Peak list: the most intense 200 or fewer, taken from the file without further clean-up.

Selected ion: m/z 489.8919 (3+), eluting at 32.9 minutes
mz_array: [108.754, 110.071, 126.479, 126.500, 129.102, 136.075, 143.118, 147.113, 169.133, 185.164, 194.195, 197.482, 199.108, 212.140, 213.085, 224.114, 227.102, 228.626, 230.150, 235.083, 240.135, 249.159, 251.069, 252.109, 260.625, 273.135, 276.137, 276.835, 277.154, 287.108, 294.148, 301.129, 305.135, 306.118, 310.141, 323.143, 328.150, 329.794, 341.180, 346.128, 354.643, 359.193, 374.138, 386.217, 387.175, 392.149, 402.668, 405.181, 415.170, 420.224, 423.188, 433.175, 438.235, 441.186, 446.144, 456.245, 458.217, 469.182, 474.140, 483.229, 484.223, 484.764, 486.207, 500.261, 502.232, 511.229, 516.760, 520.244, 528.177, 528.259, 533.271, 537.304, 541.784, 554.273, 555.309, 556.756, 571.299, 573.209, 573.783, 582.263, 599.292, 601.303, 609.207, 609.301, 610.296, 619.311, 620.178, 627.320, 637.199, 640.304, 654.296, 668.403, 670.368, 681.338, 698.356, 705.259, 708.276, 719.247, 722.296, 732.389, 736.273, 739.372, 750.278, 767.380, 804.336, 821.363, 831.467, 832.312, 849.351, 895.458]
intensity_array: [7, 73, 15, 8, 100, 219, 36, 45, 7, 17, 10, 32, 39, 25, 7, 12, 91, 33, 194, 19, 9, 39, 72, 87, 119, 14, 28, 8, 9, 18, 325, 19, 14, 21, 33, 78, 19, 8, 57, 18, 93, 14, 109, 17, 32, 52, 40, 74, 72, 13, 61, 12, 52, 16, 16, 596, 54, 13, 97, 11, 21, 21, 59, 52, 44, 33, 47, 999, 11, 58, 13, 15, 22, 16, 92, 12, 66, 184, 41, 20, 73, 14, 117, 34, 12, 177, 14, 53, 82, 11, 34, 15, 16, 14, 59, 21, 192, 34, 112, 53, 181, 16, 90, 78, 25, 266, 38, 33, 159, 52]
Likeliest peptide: VC(triox)ANHYIVPEM(ox)K
Match confidence: 90%
Order not shown by the fragments: V1-C2
Peaks accounted for: 147.113 (y1), 294.148 (y2), 423.188 (y3), 520.244 (y4), 260.625 (y4++), 619.311 (y5), 732.389 (y6), 895.458 (y7), 516.760 (y8++), 573.783 (y9++), 609.301 (y10++), 251.069 (b2), 573.209 (b5), 287.108 (b5++), 736.273 (b6), 849.351 (b7), 129.102 (y1-H2O), 230.150 (y2-CH4SO), 276.137 (y2-H2O), 359.193 (y3-CH4SO), 405.181 (y3-H2O), 456.245 (y4-CH4SO), 502.232 (y4-H2O), 228.626 (y4-CH4SO++), 252.109 (y4-NH3++), 555.309 (y5-CH4SO), 601.303 (y5-H2O), 484.764 (y8-CH4SO++), 541.784 (y9-CH4SO++), 719.247 (b6-NH3), 708.276 (a6), 821.363 (a7), 199.108 (int. PE-CO), 227.102 (int. PE), 249.159 (int. YI-CO), 273.135 (int. HY-CO), 277.154 (int. YI), 301.129 (int. HY), 323.143 (int. ANH), 374.138 (int. PEM(ox)), 415.170 (int. NHY), 474.140 (int. C(triox)ANH), 486.207 (int. ANHY), 528.259 (int. NHYI), 110.071 (imm(H)), 136.075 (imm(Y))

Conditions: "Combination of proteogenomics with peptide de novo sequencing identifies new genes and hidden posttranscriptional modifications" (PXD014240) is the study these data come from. Sample source (organism): Sordaria macrospora. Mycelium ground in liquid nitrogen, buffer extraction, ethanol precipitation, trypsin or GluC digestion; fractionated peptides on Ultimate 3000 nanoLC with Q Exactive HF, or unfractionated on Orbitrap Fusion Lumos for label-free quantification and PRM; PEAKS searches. Conditions of this sample: strain: R19027 (wild type); genotype: wild type; genome: PRJNA391581; material: mycelium; time: 7 days; medium: BMM liquid medium; method: trypsin digestion, pH 8. The peptides come from proteins digested with trypsin.